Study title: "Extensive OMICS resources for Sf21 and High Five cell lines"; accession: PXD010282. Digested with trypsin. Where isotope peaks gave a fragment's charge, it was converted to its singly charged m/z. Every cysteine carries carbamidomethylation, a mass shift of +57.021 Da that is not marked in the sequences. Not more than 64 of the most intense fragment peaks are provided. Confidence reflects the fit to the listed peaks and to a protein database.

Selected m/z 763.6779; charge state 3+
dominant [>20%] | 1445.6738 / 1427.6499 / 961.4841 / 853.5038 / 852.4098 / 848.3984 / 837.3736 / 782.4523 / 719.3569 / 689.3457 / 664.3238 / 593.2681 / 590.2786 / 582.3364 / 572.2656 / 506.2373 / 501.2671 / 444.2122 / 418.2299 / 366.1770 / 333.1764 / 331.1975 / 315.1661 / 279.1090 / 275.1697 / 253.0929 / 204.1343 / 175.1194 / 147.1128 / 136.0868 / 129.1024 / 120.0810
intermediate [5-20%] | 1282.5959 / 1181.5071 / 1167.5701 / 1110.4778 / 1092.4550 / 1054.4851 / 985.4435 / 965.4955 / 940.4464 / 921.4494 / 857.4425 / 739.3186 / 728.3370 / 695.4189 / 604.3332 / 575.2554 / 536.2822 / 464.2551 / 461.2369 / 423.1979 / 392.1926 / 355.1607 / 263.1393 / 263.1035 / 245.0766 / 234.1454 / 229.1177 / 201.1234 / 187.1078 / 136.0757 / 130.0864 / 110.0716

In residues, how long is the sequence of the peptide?
Residues: 22.

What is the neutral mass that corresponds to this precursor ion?
M = (m/z − 1.00728) × 3 = 2288.012 Da.

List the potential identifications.
- DHLGIEGDEGSAM[+15.9949]LEDSVSPSK | 99%

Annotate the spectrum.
{"y_1": 147.11, "y_2": 234.15, "y_3": 331.20, "y_4": 418.23, "y_6": 604.33, "y_7": 719.36, "y_8": 848.40, "y_9": 961.48, "y_11(2+)": 590.28, "b_2": 253.09, "b_3": 366.18, "b_4": 423.20, "b_5": 536.28, "b_8": 837.37, "b_11": 1110.48, "b_12": 1181.51, "y_1-H2O": 129.10, "y_1-NH3": 130.09, "b_11-H2O": 1092.46, "imm. H": 110.07}